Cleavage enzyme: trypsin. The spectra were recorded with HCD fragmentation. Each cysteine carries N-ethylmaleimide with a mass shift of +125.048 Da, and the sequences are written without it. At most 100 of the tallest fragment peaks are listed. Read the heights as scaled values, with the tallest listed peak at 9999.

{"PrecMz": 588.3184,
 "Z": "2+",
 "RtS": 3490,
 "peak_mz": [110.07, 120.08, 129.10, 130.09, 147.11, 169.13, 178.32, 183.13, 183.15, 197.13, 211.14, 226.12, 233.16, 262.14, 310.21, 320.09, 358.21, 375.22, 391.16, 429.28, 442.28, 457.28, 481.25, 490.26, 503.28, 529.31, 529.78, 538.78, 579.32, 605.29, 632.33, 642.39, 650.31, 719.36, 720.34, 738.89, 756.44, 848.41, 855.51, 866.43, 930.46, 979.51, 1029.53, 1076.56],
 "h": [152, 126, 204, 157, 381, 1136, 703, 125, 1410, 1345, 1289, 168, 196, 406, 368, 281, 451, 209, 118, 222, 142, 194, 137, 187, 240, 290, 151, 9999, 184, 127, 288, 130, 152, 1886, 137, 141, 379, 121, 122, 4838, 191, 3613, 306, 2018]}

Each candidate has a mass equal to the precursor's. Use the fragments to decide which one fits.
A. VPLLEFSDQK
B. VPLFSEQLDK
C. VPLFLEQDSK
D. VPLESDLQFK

B

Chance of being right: 99%
Identified fragments: 120.08 -> imm. F; 129.10 -> y1-H2O; 130.09 -> y1-NH3; 147.11 -> y1; 169.13 -> a2; 183.15 -> internal-PL-CO; 197.13 -> b2; 211.14 -> internal-PL; 262.14 -> y2; 310.21 -> b3; 358.21 -> internal-PLF; 375.22 -> y3; 429.28 -> a4; 457.28 -> b4; 481.25 -> y8-H2O 2+; 490.26 -> y8 2+; 503.28 -> y4; 529.78 -> y9-H2O 2+; 538.78 -> y9 2+; 579.32 -> prec-H2O 2+; 632.33 -> y5; 719.36 -> y6; 848.41 -> y7-H2O; 866.43 -> y7; 979.51 -> y8; 1029.53 -> b9; 1076.56 -> y9